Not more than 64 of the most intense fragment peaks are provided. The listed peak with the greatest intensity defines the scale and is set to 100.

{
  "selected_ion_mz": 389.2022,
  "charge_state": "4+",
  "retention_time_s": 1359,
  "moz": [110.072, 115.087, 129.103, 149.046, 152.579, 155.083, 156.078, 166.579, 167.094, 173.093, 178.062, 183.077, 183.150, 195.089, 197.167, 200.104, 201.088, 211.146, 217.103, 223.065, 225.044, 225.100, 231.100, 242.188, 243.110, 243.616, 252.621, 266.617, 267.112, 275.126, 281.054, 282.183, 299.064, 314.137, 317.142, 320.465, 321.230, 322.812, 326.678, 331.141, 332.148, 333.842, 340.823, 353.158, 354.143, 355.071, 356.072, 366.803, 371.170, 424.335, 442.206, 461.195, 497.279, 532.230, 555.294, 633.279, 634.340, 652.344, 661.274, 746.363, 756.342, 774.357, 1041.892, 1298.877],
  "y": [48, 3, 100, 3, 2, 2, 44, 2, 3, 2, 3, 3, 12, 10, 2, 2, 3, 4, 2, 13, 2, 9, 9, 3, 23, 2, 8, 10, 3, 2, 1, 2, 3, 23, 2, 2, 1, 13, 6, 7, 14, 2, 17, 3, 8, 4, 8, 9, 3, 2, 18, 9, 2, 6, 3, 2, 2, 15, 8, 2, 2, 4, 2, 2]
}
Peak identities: 156.08 (y1) | 243.11 (y2) | 371.17 (y3) | 442.21 (y4) | 555.29 (y5) | 652.34 (y6) | 326.68 (y6^2+) | 195.09 (b2) | 332.15 (b3) | 166.58 (b3^2+) | 461.20 (b4) | 231.10 (b4^2+) | 532.23 (b5) | 266.62 (b5^2+) | 661.27 (b6) | 331.14 (b6^2+) | 774.36 (b7) | 333.84 (b9^3+) | 225.10 (y2-H2O) | 353.16 (y3-H2O) | 354.14 (y3-NH3) | 634.34 (y6-H2O) | 314.14 (b3-H2O) | 756.34 (b7-H2O) | 167.09 (a2) | 633.28 (a6) | 746.36 (a7) | 173.09 (int. EA-CO) | 183.08 (int. EA-H2O) | 183.15 (int. PL-CO) | 200.10 (int. AQ) | 201.09 (int. EA) | 211.15 (int. PL) | 242.19 (int. LK) | 267.11 (int. HE) | 275.13 (int. HH) | 282.18 (int. PLA) | 497.28 (int. PLAQS) | 110.07 (immonium H)
Assignment: GHHEAELKPLAQSH
Chance of being right: 99%
Also possible: nothing close
Modified residues: none | Calculated monoisotopic mass: 1552.7746 Da | Cleavages seen: 12 of 13 | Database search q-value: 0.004 | Source protein: Myoglobin (MB, P68082) | Residues: 81-94 | Cleavage: one end was not made by the enzyme | Order not fixed by the main ion series: G1-H2

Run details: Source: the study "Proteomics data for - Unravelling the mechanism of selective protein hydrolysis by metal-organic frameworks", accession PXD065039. The sample was prepared from Bos taurus. The sample: material: purified myoglobin; treatment: UiO-66 hydrolysis. The enzyme used for digestion was trypsin. MS used: Q Exactive HF.